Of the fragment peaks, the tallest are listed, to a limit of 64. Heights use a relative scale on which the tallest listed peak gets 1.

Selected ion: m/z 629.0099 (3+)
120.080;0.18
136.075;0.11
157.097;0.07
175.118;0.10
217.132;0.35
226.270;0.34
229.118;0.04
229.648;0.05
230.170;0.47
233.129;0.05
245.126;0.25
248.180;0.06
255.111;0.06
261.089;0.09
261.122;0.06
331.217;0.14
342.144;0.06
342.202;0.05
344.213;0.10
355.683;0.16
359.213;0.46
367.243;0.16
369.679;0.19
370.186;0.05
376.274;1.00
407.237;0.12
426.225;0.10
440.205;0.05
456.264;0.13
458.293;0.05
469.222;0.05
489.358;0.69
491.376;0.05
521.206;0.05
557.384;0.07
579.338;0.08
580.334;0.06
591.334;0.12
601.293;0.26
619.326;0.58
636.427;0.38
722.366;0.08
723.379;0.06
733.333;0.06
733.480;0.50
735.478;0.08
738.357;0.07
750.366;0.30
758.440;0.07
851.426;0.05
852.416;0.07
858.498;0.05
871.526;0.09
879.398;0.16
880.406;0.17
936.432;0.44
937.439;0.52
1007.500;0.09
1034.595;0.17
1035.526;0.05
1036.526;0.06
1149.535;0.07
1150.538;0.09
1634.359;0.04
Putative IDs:
* (tmt)-NPC(cam)HLYIVEILER	probable
Precursor error: -2.7 ppm
Share of listed intensity explained: 17%
Backbone bonds with an ion: 7 of 12
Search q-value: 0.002
From protein: E3 ubiquitin-protein ligase RNF213 (RNF213, Q63HN8)
Order not shown by the fragments: P2-C3, V8-E12
Fragment assignments:
immonium Y 136.075
y1 175.118
whole tag 230.170
b1 344.213
b4^2 369.679
b5^2 426.225
b3 601.293
b4 738.357
y6 758.440
b5 851.426
y7 871.526
y8 1034.595

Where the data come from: Organism of origin: Homo sapiens. Experimental condition: strain: SaOS-2; material: osteosarcoma cells; tmt mix: MST4 overexpression and empty vector control, three replicates each. Protein cleavage by trypsin. Instrument: Orbitrap Fusion; fragmentation: HCD.